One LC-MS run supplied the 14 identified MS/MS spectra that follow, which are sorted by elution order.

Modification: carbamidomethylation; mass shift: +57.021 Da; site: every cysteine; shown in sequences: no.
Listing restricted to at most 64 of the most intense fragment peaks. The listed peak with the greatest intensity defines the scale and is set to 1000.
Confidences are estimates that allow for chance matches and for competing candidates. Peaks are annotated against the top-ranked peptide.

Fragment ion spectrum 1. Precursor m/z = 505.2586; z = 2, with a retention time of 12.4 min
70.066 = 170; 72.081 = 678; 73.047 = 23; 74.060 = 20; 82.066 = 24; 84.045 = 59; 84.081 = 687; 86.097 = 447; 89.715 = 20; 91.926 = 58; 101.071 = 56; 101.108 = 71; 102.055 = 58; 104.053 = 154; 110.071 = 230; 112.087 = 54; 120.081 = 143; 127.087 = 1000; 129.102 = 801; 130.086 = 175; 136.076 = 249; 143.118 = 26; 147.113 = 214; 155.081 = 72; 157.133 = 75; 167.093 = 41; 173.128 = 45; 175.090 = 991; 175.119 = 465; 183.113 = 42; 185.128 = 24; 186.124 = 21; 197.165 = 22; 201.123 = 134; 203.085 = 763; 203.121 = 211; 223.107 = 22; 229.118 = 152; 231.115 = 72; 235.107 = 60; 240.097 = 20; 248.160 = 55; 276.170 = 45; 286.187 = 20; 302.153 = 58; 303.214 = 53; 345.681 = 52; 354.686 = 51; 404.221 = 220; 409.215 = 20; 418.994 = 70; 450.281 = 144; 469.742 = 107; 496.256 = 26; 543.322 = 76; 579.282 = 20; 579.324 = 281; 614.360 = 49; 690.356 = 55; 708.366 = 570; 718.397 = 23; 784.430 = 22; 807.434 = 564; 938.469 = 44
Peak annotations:
175.119 y1+
303.214 y2+
450.281 y3+
579.324 y4+
708.366 y5+
354.686 y5++
807.434 y6+
404.221 y6++
938.469 y7+
469.742 y7++
203.085 b2+
302.153 b3+
286.187 y2-NH3+
690.356 y5-H2O+
345.681 y5-H2O++
175.090 a2+
496.256 precursor-H2O++
201.123 int. VE-CO
203.121 int. MV-CO
229.118 int. VE
231.115 int. MV
276.170 int. FK
72.081 imm. V
84.045 imm. E-H2O
84.081 imm. K-NH3
101.108 imm. K
102.055 imm. E
104.053 imm. M
112.087 imm. R-NH3
120.081 imm. F
ID: AMVEEFKR 0.99

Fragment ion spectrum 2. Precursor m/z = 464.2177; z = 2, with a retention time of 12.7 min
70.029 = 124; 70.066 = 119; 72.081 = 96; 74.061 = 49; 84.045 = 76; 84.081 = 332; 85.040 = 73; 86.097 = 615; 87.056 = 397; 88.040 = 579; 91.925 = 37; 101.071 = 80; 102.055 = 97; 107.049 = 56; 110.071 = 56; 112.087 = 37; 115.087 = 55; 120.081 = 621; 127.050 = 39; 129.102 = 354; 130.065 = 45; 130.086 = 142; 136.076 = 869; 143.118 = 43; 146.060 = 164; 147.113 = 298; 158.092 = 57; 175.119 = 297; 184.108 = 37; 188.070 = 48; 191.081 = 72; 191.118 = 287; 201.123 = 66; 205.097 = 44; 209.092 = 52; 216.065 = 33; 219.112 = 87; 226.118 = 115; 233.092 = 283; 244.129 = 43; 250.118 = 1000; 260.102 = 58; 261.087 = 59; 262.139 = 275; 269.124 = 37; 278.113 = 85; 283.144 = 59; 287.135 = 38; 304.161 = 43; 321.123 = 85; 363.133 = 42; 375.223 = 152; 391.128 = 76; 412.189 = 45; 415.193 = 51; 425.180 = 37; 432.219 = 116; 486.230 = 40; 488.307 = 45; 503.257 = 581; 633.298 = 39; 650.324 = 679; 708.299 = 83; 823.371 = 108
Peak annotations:
175.119 y1+
304.161 y2+
432.219 y3+
503.257 y4+
650.324 y5+
278.113 b2+
425.180 b3+
158.092 y1-NH3+
287.135 y2-NH3+
415.193 y3-NH3+
486.230 y4-NH3+
633.298 y5-NH3+
260.102 b2-H2O+
261.087 b2-NH3+
87.056 a1+
250.118 a2+
191.118 int. FA-CO
219.112 int. FA
84.045 imm. E-H2O
101.071 imm. Q
102.055 imm. E
112.087 imm. R-NH3
120.081 imm. F
136.076 imm. Y
ID: NYFAQER 0.99

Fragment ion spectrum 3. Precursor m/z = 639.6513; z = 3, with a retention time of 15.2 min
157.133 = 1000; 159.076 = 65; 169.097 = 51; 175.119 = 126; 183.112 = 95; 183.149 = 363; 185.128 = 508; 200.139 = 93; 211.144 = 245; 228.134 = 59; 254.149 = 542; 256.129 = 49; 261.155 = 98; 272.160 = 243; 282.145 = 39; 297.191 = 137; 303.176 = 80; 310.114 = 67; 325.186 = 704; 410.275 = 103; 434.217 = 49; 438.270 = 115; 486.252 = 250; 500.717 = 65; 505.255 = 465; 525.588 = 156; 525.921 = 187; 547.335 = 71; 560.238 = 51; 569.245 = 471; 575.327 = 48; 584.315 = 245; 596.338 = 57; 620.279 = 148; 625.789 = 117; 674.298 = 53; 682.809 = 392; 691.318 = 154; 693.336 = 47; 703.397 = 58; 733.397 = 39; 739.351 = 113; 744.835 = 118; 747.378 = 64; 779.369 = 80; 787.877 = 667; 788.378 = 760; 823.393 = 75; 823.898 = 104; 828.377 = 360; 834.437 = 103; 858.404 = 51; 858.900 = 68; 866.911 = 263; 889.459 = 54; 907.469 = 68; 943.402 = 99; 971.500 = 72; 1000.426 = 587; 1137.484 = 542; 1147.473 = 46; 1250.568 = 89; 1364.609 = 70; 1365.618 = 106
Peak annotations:
175.119 y1+
303.176 y3+
434.217 y4+
505.255 y5+
620.279 y6+
691.318 y7+
828.377 y8+
943.402 y9+
1000.426 y10+
500.717 y10++
1137.484 y11+
569.245 y11++
1250.568 y12+
625.789 y12++
1364.609 y13+
682.809 y13++
739.351 y14++
787.877 y15++
823.393 y16++
866.911 y17++
185.128 b2+
272.160 b3+
674.298 y7-NH3+
560.238 y11-H2O++
779.369 y15-NH3++
858.404 y17-NH3++
254.149 b3-H2O+
325.186 b4-H2O+
157.133 a2+
159.076 int. SA
169.097 int. AP
183.149 int. PI-CO
200.139 int. IN-CO
211.144 int. PI
228.134 int. IN
256.129 int. SAP
310.114 int. HGD
438.270 int. PINI
575.327 int. PINIH
788.378 y15++ iso1
823.898 y16++ iso1
858.900 y17-NH3++ iso1
1365.618 y13+ iso1
ID: ALSAPINIHGDHADAMGAR 0.99

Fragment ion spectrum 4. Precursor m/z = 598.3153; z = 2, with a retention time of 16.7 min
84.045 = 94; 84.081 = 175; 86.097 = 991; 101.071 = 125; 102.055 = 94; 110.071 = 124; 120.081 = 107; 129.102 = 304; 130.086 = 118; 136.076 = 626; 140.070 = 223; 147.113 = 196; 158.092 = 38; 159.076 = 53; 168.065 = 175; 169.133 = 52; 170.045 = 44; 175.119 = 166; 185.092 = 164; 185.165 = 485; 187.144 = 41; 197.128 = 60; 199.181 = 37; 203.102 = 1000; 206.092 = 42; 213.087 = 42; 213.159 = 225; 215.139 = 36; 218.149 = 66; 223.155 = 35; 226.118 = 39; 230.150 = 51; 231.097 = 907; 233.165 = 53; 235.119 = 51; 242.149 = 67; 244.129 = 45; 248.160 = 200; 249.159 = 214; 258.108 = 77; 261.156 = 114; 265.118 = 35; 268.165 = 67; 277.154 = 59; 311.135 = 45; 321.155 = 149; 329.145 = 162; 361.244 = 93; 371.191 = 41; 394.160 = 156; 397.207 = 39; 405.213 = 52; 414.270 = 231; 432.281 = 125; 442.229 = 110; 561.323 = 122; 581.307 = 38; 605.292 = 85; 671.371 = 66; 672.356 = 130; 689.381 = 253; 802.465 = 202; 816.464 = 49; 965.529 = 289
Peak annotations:
147.113 y1+
248.160 y2+
361.244 y3+
432.281 y4+
561.323 y5+
689.381 y6+
802.465 y7+
965.529 y8+
231.097 b2+
394.160 b3+
129.102 y1-H2O+
130.086 y1-NH3+
230.150 y2-H2O+
414.270 y4-H2O+
671.371 y6-H2O+
672.356 y6-NH3+
213.087 b2-H2O+
203.102 a2+
187.144 int. IT-CO
197.128 int. IT-H2O
215.139 int. IT
242.149 int. IQ
249.159 int. YI-CO
258.108 int. QE
277.154 int. YI
311.135 int. QEA-H2O
329.145 int. QEA
371.191 int. IQE
405.213 int. YIQ
442.229 int. IQEA
84.045 imm. E-H2O
84.081 imm. K-NH3
86.097 imm. L/I
101.071 imm. Q
102.055 imm. E
136.076 imm. Y
ID: TEYIQEAITK 0.99

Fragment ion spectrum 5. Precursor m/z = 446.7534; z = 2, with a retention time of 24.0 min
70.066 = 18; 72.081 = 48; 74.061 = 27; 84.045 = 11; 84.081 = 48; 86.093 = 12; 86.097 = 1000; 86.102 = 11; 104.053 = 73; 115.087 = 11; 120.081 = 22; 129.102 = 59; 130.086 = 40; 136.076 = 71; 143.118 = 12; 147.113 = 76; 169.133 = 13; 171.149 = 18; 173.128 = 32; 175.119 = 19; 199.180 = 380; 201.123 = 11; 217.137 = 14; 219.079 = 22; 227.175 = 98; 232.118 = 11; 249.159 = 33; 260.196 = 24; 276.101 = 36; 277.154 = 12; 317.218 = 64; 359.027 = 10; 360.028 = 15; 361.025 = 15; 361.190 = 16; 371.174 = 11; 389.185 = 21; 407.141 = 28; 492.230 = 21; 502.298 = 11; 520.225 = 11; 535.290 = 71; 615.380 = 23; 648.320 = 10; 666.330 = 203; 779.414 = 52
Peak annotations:
147.113 y1+
260.196 y2+
317.218 y3+
535.290 y5+
666.330 y6+
779.414 y7+
227.175 b2+
129.102 y1-H2O+
130.086 y1-NH3+
648.320 y6-H2O+
199.180 a2+
219.079 int. MS
276.101 int. SMG
389.185 int. SMGL
407.141 int. MSMG
84.081 imm. K-NH3
86.097 imm. L/I
104.053 imm. M
ID: LLMSMGLK 0.99

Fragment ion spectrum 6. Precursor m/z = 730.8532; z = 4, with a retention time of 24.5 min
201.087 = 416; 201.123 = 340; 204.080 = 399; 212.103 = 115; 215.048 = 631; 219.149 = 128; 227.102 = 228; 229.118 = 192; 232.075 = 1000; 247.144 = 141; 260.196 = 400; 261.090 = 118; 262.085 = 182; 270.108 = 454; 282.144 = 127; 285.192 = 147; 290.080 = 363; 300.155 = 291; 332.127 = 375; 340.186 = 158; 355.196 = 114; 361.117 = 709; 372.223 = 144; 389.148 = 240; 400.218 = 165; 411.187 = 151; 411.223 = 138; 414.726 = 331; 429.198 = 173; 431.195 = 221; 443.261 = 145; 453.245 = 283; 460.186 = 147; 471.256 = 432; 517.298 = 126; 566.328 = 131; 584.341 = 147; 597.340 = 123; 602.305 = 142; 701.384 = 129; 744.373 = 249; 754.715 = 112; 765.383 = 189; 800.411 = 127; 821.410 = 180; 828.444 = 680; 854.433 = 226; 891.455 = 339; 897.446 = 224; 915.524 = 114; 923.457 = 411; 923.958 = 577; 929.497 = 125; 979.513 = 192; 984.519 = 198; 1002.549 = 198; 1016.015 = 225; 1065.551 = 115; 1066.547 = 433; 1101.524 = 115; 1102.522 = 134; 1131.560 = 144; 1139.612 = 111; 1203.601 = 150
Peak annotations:
260.196 y2+
517.298 y5+
765.383 y7+
979.513 y9+
1066.547 y10+
1203.601 y11+
602.305 y11++
923.457 y17++
1016.015 y19++
1065.551 y20++
232.075 b2+
361.117 b3+
460.186 b4+
701.384 y7-CH4SO+
1002.549 y10-CH4SO+
1139.612 y11-CH4SO+
891.455 y17-CH4SO++
204.080 a2+
282.144 int. EVA-H2O
285.192 int. VGK
300.155 int. EVA
332.127 int. AEM
340.186 int. PEI
355.196 int. KPE
389.148 int. CEV
411.223 int. PEIA
429.198 int. EVAE
431.195 int. VAEM
923.958 y17++ iso1
ID: ACEVAEMVGKPEIAMTHSTITM(+15.99)GAELK 0.90

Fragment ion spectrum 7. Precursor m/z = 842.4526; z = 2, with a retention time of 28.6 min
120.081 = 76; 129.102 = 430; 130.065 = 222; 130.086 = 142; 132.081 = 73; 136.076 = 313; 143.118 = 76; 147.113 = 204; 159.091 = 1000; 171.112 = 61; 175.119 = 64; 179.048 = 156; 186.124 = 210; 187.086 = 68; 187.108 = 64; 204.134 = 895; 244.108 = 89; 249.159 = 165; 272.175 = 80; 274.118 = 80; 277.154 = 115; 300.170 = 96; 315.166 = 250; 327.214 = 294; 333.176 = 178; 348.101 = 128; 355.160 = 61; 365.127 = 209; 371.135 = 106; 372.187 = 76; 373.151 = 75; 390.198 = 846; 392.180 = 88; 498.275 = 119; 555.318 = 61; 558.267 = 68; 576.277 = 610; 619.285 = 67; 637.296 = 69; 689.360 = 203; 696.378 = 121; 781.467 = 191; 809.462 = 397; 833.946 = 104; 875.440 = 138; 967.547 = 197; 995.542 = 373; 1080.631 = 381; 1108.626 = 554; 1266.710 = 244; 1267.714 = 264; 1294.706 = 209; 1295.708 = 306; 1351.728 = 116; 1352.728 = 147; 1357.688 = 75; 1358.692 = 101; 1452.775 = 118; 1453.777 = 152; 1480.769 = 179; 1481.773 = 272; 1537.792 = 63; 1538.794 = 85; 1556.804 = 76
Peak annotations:
147.113 y1+
204.134 y2+
333.176 y3+
390.198 y4+
576.277 y5+
689.360 y6+
875.440 y7+
1357.688 y12+
171.112 b2+
327.214 b3+
696.378 b7+
809.462 b8+
995.542 b9+
498.275 b9++
1108.626 b10+
1294.706 b11+
1351.728 b12+
1480.769 b13+
1537.792 b14+
129.102 y1-H2O+
130.086 y1-NH3+
186.124 y2-H2O+
187.108 y2-NH3+
315.166 y3-H2O+
372.187 y4-H2O+
558.267 y5-H2O+
143.118 a2+
781.467 a8+
967.547 a9+
1080.631 a10+
1266.710 a11+
1452.775 a13+
244.108 int. WG
272.175 int. IW-CO
300.170 int. IW
373.151 int. WGE
159.091 imm. W
1267.714 a11+ iso1
1295.708 b11+ iso1
1352.728 b12+ iso1
1358.692 y12+ iso1
1453.777 a13+ iso1
1481.773 b13+ iso1
1538.794 b14+ iso1
ID: GLRPANSIWLWGEGK 0.99

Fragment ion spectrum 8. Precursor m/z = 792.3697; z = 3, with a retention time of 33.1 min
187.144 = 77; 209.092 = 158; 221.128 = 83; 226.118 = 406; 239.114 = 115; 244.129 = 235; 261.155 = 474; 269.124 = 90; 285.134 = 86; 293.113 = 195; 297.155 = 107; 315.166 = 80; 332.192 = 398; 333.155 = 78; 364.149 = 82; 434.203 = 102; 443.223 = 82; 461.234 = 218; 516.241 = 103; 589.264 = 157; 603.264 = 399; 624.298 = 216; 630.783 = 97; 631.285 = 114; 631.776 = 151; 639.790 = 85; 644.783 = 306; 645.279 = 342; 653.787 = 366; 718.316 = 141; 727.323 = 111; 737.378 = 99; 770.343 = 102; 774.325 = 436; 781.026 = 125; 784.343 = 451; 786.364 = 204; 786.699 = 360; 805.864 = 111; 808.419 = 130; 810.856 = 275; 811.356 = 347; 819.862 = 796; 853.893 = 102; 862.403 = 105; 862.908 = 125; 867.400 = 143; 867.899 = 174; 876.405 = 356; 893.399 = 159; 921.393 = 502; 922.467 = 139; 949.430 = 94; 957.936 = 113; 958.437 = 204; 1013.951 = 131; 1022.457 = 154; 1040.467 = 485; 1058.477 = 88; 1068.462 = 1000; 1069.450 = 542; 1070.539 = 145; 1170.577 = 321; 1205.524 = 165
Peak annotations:
261.155 y2+
332.192 y3+
461.234 y4+
624.298 y5+
737.378 y6+
808.419 y7+
922.467 y8+
1170.577 y10+
516.241 b4+
645.279 b5+
774.325 b6+
921.393 b7+
1068.462 b8+
1205.524 b9+
603.264 b9++
653.787 b10++
727.323 b11++
784.343 b12++
819.862 b13++
876.405 b14++
957.936 b15++
1022.457 b16++
244.129 y2-NH3+
315.166 y3-NH3+
443.223 y4-H2O+
269.124 b2-NH3+
644.783 b10-H2O++
718.316 b11-H2O++
810.856 b13-H2O++
811.356 b13-NH3++
867.400 b14-H2O++
949.430 b15-NH3++
1013.951 b16-NH3++
893.399 a7+
1040.467 a8+
786.364 precursor-H2O+++
786.699 precursor-NH3+++
239.114 int. HT
285.134 int. FH
293.113 int. YE
333.155 int. FNA
364.149 int. YEA
434.203 int. TFNA
867.899 b14-H2O++ iso1
958.437 b15++ iso1
ID: ERTEEEFFHTFNALYEANK 0.98

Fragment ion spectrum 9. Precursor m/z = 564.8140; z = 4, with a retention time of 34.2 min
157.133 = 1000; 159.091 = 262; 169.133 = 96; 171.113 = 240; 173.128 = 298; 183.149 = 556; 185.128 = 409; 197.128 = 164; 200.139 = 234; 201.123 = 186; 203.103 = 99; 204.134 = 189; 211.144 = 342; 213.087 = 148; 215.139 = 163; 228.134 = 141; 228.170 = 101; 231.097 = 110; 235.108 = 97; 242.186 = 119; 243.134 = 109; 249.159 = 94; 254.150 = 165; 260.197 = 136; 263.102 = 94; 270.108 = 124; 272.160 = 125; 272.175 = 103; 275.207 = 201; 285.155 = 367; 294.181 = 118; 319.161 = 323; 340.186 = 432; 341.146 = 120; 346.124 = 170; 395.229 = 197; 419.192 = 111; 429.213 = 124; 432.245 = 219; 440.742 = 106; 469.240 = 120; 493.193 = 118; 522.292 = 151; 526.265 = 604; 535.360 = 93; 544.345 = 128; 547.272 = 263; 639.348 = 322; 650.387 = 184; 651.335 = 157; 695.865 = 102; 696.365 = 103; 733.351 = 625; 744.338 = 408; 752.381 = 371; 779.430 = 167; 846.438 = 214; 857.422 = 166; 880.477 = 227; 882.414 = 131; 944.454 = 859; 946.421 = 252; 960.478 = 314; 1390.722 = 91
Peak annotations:
260.197 y2+
204.134 y3++
522.292 y4+
651.335 y5+
752.381 y6+
1390.722 y13+
695.865 y13++
228.170 b2+
242.186 y2-H2O+
211.144 b2-NH3+
159.091 imm. W
696.365 y13++ iso1
ID: KVPLEWIKPDGAGLTEDFIK 0.90

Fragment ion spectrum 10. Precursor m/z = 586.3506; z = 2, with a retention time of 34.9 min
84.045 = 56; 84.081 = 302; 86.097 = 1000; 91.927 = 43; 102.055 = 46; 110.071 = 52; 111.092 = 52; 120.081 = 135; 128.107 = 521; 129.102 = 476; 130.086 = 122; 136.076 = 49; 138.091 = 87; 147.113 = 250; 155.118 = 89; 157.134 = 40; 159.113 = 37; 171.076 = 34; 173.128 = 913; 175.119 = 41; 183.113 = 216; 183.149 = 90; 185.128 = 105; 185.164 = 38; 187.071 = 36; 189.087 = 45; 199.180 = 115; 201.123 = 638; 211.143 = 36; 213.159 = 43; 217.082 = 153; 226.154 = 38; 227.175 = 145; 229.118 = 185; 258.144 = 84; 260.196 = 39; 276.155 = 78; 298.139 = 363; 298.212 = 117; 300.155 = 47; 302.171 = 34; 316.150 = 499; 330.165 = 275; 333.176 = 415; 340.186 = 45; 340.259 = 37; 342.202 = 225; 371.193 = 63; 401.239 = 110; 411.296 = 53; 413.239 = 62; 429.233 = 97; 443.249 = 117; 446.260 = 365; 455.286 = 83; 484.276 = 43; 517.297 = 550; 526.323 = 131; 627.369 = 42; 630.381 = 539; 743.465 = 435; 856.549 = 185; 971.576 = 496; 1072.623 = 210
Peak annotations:
147.113 y1+
276.155 y2+
333.176 y3+
446.260 y4+
517.297 y5+
630.381 y6+
743.465 y7+
856.549 y8+
971.576 y9+
1072.623 y10+
201.123 b2+
316.150 b3+
429.233 b4+
129.102 y1-H2O+
130.086 y1-NH3+
258.144 y2-H2O+
183.113 b2-H2O+
298.139 b3-H2O+
173.128 a2+
401.239 a4+
157.134 int. IA-CO
185.128 int. IA
187.071 int. GE
189.087 int. TD-CO
199.180 int. LL-CO
217.082 int. TD
227.175 int. LL
229.118 int. DL
298.212 int. LIA
300.155 int. LGE
330.165 int. TDL
340.259 int. LLI
342.202 int. DLL
371.193 int. ALGE
411.296 int. LLIA
443.249 int. TDLL
455.286 int. DLLI
84.045 imm. E-H2O
84.081 imm. K-NH3
86.097 imm. L/I
102.055 imm. E
ID: VTDLLIALGEK 0.99

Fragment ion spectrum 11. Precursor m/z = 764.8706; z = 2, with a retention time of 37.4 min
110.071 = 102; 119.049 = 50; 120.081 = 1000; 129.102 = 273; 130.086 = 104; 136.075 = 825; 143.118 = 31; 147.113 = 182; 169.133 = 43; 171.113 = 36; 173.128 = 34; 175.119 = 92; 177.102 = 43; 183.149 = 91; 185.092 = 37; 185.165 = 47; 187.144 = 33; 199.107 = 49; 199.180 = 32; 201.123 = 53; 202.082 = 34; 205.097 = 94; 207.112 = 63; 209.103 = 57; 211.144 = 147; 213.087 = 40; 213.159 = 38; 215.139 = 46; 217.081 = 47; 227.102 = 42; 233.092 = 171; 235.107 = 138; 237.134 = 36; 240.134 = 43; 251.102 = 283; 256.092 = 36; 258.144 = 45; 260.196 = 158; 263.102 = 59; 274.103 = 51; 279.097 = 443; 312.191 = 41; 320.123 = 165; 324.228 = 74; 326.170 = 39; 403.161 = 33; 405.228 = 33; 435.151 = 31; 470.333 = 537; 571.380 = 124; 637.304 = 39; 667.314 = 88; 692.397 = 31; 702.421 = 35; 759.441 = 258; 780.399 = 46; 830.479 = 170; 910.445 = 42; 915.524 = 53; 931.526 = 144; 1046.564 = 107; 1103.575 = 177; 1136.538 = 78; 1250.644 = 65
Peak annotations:
147.113 y1+
260.196 y2+
470.333 y4+
571.380 y5+
702.421 y6+
759.441 y7+
830.479 y8+
931.526 y9+
1103.575 y11+
1250.644 y12+
279.097 b2+
129.102 y1-H2O+
130.086 y1-NH3+
251.102 a2+
171.113 int. TP-CO
177.102 int. FG-CO
183.149 int. PL-CO
199.107 int. TP
205.097 int. FG
211.144 int. PL
217.081 int. DT
235.107 int. DF-CO
256.092 int. GDT-H2O
263.102 int. DF
274.103 int. GDT
312.191 int. TPL
320.123 int. DFG
324.228 int. PLL
435.151 int. DFGD
120.081 imm. F
136.075 imm. Y
ID: YDFGDTAGMTPLLK 0.99

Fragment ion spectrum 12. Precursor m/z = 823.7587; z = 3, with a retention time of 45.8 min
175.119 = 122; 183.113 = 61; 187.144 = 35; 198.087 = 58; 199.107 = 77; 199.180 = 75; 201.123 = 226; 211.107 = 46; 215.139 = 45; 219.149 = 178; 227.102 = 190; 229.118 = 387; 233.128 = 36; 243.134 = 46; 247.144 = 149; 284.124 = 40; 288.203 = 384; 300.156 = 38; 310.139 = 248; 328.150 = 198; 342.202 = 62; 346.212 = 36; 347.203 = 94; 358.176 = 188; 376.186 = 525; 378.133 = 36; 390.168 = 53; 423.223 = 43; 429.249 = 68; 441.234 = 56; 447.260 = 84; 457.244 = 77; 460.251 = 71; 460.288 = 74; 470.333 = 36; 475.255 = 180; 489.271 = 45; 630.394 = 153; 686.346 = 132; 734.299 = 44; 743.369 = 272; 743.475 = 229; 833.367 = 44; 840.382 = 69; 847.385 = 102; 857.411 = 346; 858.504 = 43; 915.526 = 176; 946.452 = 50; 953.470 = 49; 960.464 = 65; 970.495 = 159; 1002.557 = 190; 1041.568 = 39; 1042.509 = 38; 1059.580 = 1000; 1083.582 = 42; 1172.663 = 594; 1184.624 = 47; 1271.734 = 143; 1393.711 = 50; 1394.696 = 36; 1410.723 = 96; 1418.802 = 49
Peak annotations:
175.119 y1+
288.203 y2+
460.251 y4+
686.346 y6+
743.369 y7+
857.411 y8+
970.495 y9+
1083.582 y10+
1184.624 y11+
1410.723 y13+
847.385 b7+
960.464 b8+
840.382 y8-NH3+
953.470 y9-NH3+
1042.509 b9-NH3+
199.180 a2+
284.124 int. GPE
310.139 int. PET-H2O
328.150 int. PET
342.202 int. ELV
378.133 int. ETM(+15.99)
390.168 int. M(+15.99)EL
441.234 int. PETL
ID: LINETM(+15.99)ELVPETLLNGPEGDLR 0.99

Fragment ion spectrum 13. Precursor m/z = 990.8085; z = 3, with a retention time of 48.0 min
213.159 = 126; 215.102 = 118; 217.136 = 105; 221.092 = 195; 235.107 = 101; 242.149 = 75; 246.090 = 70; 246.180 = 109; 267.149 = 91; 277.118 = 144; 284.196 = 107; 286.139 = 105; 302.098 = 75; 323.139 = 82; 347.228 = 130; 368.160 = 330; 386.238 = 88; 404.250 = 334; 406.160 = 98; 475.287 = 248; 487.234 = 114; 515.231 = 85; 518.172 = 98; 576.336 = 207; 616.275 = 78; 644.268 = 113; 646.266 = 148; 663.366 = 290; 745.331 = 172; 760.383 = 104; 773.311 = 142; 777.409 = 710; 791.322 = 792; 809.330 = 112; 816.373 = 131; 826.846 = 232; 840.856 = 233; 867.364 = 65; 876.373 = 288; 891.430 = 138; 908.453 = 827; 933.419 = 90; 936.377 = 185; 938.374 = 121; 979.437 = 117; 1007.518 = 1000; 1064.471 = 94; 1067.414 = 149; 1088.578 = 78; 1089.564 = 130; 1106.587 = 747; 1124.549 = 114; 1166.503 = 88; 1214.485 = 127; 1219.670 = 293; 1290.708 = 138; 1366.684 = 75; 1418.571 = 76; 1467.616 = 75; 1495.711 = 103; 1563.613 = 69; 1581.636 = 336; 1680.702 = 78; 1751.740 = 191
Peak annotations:
246.180 y2+
347.228 y3+
404.250 y4+
475.287 y5+
576.336 y6+
663.366 y7+
777.409 y8+
908.453 y9+
1007.518 y10+
1106.587 y11+
1219.670 y12+
1290.708 y13+
221.092 b2+
368.160 b3+
515.231 b4+
644.268 b5+
773.311 b6+
936.377 b7+
1064.471 b8+
1581.636 b13+
791.322 b13++
1680.702 b14+
840.856 b14++
1751.740 b15+
876.373 b15++
386.238 y4-H2O+
760.383 y8-NH3+
891.430 y9-NH3+
1088.578 y11-H2O+
1089.564 y11-NH3+
1563.613 b13-H2O+
867.364 b15-H2O++
487.234 a4+
616.275 a5+
213.159 int. IV
215.102 int. DV
246.090 int. MN
277.118 int. FE
284.196 int. VAI
286.139 int. ADV
302.098 int. DDA
406.160 int. FEE
ID: YGFFEEYKTDDADVAIVVMNSTAGTVK 0.99

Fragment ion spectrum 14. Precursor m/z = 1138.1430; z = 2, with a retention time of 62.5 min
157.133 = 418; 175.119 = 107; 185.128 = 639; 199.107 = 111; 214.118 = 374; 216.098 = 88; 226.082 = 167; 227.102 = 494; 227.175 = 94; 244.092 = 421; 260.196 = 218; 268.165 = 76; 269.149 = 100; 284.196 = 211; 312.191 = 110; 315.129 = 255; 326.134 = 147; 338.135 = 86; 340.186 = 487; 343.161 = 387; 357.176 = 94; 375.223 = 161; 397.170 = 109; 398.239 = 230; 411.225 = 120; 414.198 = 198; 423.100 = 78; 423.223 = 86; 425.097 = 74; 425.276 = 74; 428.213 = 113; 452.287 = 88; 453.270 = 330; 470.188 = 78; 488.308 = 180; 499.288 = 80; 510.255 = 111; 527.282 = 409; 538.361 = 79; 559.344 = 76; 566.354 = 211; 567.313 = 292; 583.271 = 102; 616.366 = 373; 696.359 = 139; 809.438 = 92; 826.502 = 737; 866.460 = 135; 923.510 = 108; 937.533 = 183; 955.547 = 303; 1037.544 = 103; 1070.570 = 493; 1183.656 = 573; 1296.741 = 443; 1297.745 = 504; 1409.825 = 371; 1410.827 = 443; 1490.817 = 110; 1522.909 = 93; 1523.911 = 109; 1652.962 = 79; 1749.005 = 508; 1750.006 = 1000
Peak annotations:
260.196 y2+
375.223 y3+
488.308 y4+
559.344 y5+
616.366 y6+
826.502 y8+
955.547 y9+
1070.570 y10+
1183.656 y11+
1296.741 y12+
1409.825 y13+
1522.909 y14+
1749.005 y16+
185.128 b2+
284.196 b3+
398.239 b4+
527.282 b5+
866.460 b8+
937.533 y9-H2O+
510.255 b5-NH3+
157.133 a2+
499.288 a5+
199.107 int. EP-CO
214.118 int. VN
216.098 int. NE-CO
226.082 int. NE-H2O
227.102 int. EP
227.175 int. IL
244.092 int. NE
268.165 int. PLG
340.186 int. PEI
343.161 int. VNE
357.176 int. GALD
452.287 int. PLGAL
453.270 int. PEIL
470.188 int. NEPE
566.354 int. PEILL
567.313 int. PLGALD
1297.745 y12+ iso1
1410.827 y13+ iso1
1523.911 y14+ iso1
1750.006 y16+ iso1
ID: AIVNEPEILLLDEPLGALDLK 0.99

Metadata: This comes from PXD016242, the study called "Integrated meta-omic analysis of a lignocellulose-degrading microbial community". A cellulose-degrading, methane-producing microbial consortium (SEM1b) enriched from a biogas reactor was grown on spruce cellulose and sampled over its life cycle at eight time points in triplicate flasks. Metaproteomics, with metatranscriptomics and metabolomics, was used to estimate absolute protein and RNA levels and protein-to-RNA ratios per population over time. Digested with trypsin. Note that the data were acquired on Q Exactive with HCD fragmentation.